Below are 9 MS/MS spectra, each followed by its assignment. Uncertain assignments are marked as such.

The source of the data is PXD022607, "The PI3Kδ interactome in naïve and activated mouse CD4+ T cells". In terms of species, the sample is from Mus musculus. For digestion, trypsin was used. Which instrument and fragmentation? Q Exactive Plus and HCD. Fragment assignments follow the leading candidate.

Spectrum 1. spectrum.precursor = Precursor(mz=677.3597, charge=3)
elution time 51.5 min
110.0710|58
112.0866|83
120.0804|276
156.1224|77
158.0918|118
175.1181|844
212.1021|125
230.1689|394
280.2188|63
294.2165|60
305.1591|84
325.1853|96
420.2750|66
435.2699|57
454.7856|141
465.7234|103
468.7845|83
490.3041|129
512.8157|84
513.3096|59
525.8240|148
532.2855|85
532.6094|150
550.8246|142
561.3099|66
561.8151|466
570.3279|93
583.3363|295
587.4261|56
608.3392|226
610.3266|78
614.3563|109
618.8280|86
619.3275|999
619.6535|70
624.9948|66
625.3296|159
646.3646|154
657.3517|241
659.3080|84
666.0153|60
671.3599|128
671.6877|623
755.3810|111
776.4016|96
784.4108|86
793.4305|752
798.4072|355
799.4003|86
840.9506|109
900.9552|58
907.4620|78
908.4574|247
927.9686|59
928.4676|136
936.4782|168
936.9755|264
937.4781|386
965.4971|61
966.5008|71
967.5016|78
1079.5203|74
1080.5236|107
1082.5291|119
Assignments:
175.1181 y1+
435.2699 y3+
646.3646 y5+
793.4305 y6+
465.7234 y7++
587.4261 b1+
294.2165 b1++
550.8246 b6++
619.3275 b7++
798.4072 b10++
158.0918 y1-NH3+
305.1591 y2-NH3+
532.2855 y4-NH3+
776.4016 y6-NH3+
610.3266 b7-H2O++
671.3599 precursor-H2O+++
671.6877 precursor-NH3+++
212.1021 internal PN
325.1853 internal PNL
112.0866 Imm-R-NH3
120.0804 Imm-F
230.1689 whole tag
Ranking: {"[TMT6plex]-K[TMT6plex]VNNADDFPNLFR and a sodium ion in place of a proton (+21.982 Da), position not fixed by the fragments": 0.90}

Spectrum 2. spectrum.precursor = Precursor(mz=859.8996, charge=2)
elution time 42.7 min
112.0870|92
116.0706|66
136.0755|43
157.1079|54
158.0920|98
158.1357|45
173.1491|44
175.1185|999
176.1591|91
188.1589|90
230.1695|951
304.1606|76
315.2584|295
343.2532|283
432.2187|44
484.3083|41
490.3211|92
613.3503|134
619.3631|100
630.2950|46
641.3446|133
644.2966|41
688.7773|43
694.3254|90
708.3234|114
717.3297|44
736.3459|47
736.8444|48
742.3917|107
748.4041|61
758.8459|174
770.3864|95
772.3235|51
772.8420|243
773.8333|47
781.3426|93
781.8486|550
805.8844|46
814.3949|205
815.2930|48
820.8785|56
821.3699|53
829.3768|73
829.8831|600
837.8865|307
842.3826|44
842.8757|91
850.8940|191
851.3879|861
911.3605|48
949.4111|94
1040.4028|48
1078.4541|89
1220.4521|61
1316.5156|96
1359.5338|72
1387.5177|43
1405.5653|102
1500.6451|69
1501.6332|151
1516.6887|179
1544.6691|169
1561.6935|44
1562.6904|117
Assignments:
175.1185 y1+
304.1606 y2+
432.2187 y3+
949.4111 y7+
1078.4541 y8+
688.7773 y10++
343.2532 b1+
490.3211 b2+
641.3446 b3+
770.3864 b4+
1544.6691 b10+
157.1079 y1-H2O+
158.0920 y1-NH3+
644.2966 y5-NH3+
315.2584 a1+
613.3503 a3+
742.3917 a4+
1516.6887 a10+
850.8940 precursor-H2O++
851.3879 precursor-NH3++
112.0870 Imm-R-NH3
230.1695 whole tag
Ranking: {"[TMT6plex]-IFEEQC[Carbamidomethyl]QTQER with a sodium ion in place of a proton (+21.982 Da) (unlocalised)": 0.90}

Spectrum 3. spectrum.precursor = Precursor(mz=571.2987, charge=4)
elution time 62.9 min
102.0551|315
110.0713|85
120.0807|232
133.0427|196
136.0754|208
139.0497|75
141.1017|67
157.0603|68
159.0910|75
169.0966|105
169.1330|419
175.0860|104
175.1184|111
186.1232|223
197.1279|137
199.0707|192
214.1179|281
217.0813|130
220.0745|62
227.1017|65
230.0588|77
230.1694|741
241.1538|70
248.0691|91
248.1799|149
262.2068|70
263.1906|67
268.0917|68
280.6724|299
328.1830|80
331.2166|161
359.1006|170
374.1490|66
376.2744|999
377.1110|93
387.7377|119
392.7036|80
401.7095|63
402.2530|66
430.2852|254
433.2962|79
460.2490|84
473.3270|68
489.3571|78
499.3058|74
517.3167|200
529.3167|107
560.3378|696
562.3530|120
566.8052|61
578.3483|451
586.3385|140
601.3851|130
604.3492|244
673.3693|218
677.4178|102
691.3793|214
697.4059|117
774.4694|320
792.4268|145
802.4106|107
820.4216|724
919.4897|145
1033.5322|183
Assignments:
376.2744 y1+
578.3483 y2+
677.4178 y3+
774.4694 y4+
387.7377 y4++
331.2166 b1+
430.2852 b2+
517.3167 b3+
604.3492 b4+
691.3793 b5+
820.4216 b6+
919.4897 b7+
1033.5322 b8+
560.3378 y2-H2O+
499.3058 b3-H2O+
586.3385 b4-H2O+
673.3693 b5-H2O+
802.4106 b6-H2O+
792.4268 a6+
169.1330 internal PV-CO
186.1232 internal VN-CO
197.1279 internal PV
199.0707 internal SE-H2O
214.1179 internal VN
217.0813 internal SE
220.0745 internal C[Carbamidomethyl]S-CO
227.1017 internal EP
230.0588 internal C[Carbamidomethyl]S-H2O
248.0691 internal C[Carbamidomethyl]S
359.1006 internal C[Carbamidomethyl]SE-H2O
374.1490 internal NVC[Carbamidomethyl]
377.1110 internal C[Carbamidomethyl]SE
102.0551 Imm-E
133.0427 Imm-C(cam)
159.0910 Imm-W
230.1694 whole tag
Ranking: {"[TMT6plex]-TVSSSEVNVC[Carbamidomethyl]SEPVW[Oxidation]K[TMT6plex]": 0.75}

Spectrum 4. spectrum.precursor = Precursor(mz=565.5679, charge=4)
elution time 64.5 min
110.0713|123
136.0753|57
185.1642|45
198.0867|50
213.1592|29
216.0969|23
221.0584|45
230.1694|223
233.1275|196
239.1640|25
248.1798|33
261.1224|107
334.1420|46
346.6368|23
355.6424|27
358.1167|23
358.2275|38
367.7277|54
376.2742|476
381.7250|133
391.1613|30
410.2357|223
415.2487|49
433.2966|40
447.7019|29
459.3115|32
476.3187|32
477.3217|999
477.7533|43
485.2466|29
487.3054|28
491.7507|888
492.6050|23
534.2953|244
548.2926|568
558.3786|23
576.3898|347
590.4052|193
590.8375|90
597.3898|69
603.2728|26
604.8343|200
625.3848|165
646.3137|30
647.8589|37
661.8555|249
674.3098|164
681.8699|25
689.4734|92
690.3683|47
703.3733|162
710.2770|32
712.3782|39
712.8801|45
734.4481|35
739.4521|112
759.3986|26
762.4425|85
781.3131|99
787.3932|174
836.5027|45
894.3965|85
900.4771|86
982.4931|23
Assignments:
376.2742 y1+
477.3217 y2+
239.1640 y2++
576.3898 y3+
739.4521 y4+
836.5027 y5+
358.2275 b1+
415.2487 b2+
625.3848 b4+
762.4425 b5+
381.7250 b5++
410.2357 b6++
982.4931 b7+
491.7507 b7++
548.2926 b8++
604.8343 b9++
661.8555 b10++
712.3782 b11++
459.3115 y2-H2O+
558.3786 y3-H2O+
703.3733 b11-H2O++
597.3898 a4+
734.4481 a5+
198.0867 internal NT-H2O
216.0969 internal NT
221.0584 internal GM[Dioxidation]
233.1275 internal PY-CO
261.1224 internal PY
334.1420 internal GM[Dioxidation]L
358.1167 internal HGM[Dioxidation]
110.0713 Imm-H
136.0753 Imm-Y
230.1694 whole tag
712.8801 b11++ 13C
Ranking: {"[TMT6plex]-QGPLHGM[Dioxidation]LINTPYVTK[TMT6plex]": 0.90}
Intensity explained: 76%
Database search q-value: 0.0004

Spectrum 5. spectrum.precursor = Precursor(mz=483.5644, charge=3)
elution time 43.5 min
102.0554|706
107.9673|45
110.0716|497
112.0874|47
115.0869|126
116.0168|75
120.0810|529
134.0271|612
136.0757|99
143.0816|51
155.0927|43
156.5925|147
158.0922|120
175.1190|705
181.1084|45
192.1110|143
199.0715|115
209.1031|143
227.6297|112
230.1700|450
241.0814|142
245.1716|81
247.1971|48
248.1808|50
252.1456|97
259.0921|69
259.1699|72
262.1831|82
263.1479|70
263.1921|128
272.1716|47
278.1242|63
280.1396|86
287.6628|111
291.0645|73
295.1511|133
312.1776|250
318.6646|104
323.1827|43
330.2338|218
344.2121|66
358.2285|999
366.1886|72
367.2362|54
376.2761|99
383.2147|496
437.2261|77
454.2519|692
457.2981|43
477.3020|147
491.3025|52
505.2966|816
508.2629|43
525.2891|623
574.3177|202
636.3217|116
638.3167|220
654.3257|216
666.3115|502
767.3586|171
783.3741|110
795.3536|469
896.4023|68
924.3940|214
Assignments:
175.1190 y1+
312.1776 y2+
156.5925 y2++
383.2147 y3+
192.1110 y3++
454.2519 y4+
227.6297 y4++
525.2891 y5+
263.1479 y5++
654.3257 y6+
783.3741 y7+
666.3115 b3+
795.3536 b4+
924.3940 b5+
158.0922 y1-NH3+
295.1511 y2-NH3+
366.1886 y3-NH3+
437.2261 y4-NH3+
508.2629 y5-NH3+
636.3217 y6-H2O+
318.6646 y6-H2O++
638.3167 a3+
767.3586 a4+
896.4023 a5+
115.0869 internal AA-CO
143.0816 internal AA
181.1084 internal AH-CO
209.1031 internal AH
241.0814 internal EE-H2O
259.0921 internal EE
280.1396 internal AAH
102.0554 Imm-E
110.0716 Imm-H
112.0874 Imm-R-NH3
120.0810 Imm-F
230.1700 whole tag
Ranking: {"[TMT6plex]-Q[Deamidated]FC[Carbamidomethyl]EEAAAHR": 0.20, "[TMT6plex]-QFC[Carbamidomethyl]EEAAAHR isolated at M+1": 0.05}
Deamidation and a 13C precursor both add about 1 Da.

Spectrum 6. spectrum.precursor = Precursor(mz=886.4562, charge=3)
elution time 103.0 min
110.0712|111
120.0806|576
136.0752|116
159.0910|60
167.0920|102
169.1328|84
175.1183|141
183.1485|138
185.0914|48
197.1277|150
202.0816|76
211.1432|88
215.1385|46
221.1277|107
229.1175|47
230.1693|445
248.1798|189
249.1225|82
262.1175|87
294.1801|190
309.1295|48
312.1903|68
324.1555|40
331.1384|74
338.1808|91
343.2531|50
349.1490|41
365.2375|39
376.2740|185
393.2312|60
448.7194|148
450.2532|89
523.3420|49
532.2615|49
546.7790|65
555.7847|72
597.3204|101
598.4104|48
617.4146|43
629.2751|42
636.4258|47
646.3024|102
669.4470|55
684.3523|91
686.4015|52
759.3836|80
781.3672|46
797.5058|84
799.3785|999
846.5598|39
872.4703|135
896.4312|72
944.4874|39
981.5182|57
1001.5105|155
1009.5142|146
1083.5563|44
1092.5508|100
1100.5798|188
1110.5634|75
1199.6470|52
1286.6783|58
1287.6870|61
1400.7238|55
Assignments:
175.1183 y1+
338.1808 y2+
532.2615 y3+
646.3024 y4+
759.3836 y5+
872.4703 y6+
1001.5105 y7+
1100.5798 y8+
1199.6470 y9+
1286.6783 y10+
1400.7238 y11+
393.2312 b1+
450.2532 b2+
597.3204 b3+
684.3523 b4+
799.3785 b5+
896.4312 b6+
1009.5142 b7+
1110.5634 b8+
629.2751 y4-NH3+
1083.5563 y8-NH3+
781.3672 b5-H2O+
1092.5508 b8-H2O+
365.2375 a1+
981.5182 a7+
183.1485 internal PL-CO
197.1277 internal LT-H2O
202.0816 internal NS
211.1432 internal PL
215.1385 internal LT
221.1277 internal TF-CO
229.1175 internal VE
249.1225 internal TF
262.1175 internal FN
294.1801 internal PLT-H2O
309.1295 internal NH[Carbamidomethyl]
312.1903 internal PLT
331.1384 internal FNS-H2O
349.1490 internal FNS
110.0712 Imm-H
120.0806 Imm-F
136.0752 Imm-Y
230.1693 whole tag
1287.6870 y10+ 13C
Ranking: {"[TMT6plex]-YGFSDPLTFNSVVELINH[Carbamidomethyl]YR": 0.90}
Intensity explained: 79%
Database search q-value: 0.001

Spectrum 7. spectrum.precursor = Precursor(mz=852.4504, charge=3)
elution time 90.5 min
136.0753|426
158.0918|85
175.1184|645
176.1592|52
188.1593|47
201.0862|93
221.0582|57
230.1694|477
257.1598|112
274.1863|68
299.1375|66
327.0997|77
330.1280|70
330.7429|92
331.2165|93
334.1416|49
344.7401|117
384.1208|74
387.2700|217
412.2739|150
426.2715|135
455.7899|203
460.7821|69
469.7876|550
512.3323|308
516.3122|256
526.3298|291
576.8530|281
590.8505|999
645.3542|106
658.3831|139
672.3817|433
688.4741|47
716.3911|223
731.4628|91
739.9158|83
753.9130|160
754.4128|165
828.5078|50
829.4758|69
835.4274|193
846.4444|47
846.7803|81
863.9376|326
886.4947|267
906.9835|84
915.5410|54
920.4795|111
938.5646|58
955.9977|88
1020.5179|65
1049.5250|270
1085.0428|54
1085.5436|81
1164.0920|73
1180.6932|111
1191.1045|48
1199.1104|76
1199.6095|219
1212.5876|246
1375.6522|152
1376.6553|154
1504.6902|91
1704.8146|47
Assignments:
175.1184 y1+
274.1863 y2+
387.2700 y3+
516.3122 y4+
645.3542 y5+
716.3911 y6+
829.4758 y7+
886.4947 y8+
1049.5250 y9+
1212.5876 y10+
1375.6522 y11+
1504.6902 y12+
1704.8146 y14+
331.2165 b1+
688.4741 b2+
344.7401 b2++
426.2715 b3++
938.5646 b4+
469.7876 b4++
526.3298 b5++
1180.6932 b6+
590.8505 b6++
672.3817 b7++
753.9130 b8++
835.4274 b9++
863.9376 b10++
920.4795 b11++
955.9977 b12++
1020.5179 b13++
1085.0428 b14++
158.0918 y1-NH3+
257.1598 y2-NH3+
460.7821 b4-H2O++
846.4444 precursor-H2O+++
846.7803 precursor-NH3+++
201.0862 internal AE
221.0582 internal M[Dioxidation]G
327.0997 internal YM[Dioxidation]
330.1280 internal AEE
334.1416 internal M[Dioxidation]GL
384.1208 internal YM[Dioxidation]G
136.0753 Imm-Y
230.1694 whole tag
754.4128 b8++ 13C
1085.5436 b14++ 13C
1376.6553 y11+ 13C
Ranking: {"[TMT6plex]-TK[TMT6plex]YSLEYYM[Dioxidation]GLAEELVR": 0.90}
Intensity explained: 80%
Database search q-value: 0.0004

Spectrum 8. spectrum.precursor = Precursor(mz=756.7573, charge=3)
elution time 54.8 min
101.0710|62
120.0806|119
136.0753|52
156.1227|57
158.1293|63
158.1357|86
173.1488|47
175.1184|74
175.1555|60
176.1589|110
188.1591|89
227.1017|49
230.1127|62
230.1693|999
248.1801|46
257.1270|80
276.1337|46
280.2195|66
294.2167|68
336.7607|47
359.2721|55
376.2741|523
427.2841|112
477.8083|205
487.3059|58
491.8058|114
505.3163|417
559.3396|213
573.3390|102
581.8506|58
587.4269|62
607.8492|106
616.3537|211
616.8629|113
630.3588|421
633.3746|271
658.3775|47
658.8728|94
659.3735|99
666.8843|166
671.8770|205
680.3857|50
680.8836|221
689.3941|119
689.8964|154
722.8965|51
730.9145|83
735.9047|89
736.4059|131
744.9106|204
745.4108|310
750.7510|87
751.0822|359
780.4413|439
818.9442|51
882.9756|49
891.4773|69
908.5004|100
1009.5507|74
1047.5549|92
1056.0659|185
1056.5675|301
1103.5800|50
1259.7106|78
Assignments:
376.2741 y1+
505.3163 y2+
633.3746 y3+
780.4413 y4+
908.5004 y5+
1009.5507 y6+
587.4269 b1+
294.2167 b1++
427.2841 b3++
491.8058 b4++
573.3390 b5++
1259.7106 b6+
630.3588 b6++
680.8836 b7++
744.9106 b8++
487.3059 y2-H2O+
616.3537 y3-NH3+
891.4773 y5-NH3+
671.8770 b7-H2O++
735.9047 b8-H2O++
750.7510 precursor-H2O+++
751.0822 precursor-NH3+++
230.1127 internal TQ
276.1337 internal QF
101.0710 Imm-Q
120.0806 Imm-F
136.0753 Imm-Y
230.1693 whole tag
736.4059 b8-H2O++ 13C
745.4108 b8++ 13C
Ranking: {"[TMT6plex]-K[TMT6plex]LH[Oxidation]EYNTQFQEK[TMT6plex]": 0.75}

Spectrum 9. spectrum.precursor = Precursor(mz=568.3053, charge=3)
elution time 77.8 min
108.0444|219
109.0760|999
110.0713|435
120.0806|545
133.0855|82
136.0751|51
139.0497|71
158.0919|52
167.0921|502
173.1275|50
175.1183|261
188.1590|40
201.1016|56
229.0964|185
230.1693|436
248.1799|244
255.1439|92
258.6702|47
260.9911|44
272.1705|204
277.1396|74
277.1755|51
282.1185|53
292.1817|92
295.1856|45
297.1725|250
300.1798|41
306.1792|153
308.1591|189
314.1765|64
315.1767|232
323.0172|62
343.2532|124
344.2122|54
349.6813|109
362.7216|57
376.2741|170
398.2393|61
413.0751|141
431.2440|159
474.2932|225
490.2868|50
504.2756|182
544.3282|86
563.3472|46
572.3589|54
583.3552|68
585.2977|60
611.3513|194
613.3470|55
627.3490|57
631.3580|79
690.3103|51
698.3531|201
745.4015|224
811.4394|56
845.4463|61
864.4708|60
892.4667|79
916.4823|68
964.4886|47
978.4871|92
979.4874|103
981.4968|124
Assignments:
175.1183 y1+
504.2756 y4+
698.3531 y5+
349.6813 y5++
811.4394 y6+
344.2122 b1+
431.2440 b2+
544.3282 b3+
631.3580 b4+
745.4015 b5+
892.4667 b6+
158.0919 y1-NH3+
613.3470 b4-H2O+
864.4708 a6+
110.0713 Imm-H
120.0806 Imm-F
230.1693 whole tag
Ranking: {"[TMT6plex]-NSISNFLH[Carbamidomethyl]SLER": 0.75}